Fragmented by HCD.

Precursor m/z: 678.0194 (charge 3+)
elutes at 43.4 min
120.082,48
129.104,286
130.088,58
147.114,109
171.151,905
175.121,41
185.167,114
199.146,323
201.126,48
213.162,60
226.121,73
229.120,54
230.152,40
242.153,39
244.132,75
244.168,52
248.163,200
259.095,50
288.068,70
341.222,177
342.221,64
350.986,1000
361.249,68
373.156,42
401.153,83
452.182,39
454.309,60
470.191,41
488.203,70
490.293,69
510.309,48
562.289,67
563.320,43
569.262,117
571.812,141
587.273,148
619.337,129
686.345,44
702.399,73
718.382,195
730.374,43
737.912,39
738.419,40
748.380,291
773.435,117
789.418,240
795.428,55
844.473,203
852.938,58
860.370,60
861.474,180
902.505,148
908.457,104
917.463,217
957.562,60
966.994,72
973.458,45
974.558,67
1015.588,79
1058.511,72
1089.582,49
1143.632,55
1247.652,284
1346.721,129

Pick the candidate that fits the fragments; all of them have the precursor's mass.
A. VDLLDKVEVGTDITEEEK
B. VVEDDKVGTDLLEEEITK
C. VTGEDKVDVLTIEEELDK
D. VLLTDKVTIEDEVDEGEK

Result: B, VVEDDKVGTDLLEEEITK. Per candidate, the matched b and y ions number 4 for A, 18 for B, 4 for C and 3 for D.

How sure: 0.99
Identified fragments: 147.114 (y1+), 248.163 (y2+), 361.249 (y3+), 490.293 (y4+), 619.337 (y5+), 748.380 (y6+), 861.474 (y7+), 974.558 (y8+), 1089.582 (y9+), 1247.652 (y11+), 1346.721 (y12+), 737.912 (y13++), 795.428 (y14++), 852.938 (y15++), 917.463 (y16++), 966.994 (y17++), 199.146 (b2+), 686.345 (b6+), 1058.511 (b10+), 129.104 (y1-H2O+), 130.088 (y1-NH3+), 230.152 (y2-H2O+), 730.374 (y6-H2O+), 908.457 (y16-H2O++), 171.151 (a2+), 201.126 (VE-CO internal), 229.120 (VE internal), 244.132 (DK internal), 259.095 (EE internal), 488.203 (EDDK internal), 738.419 (y13++ isotope)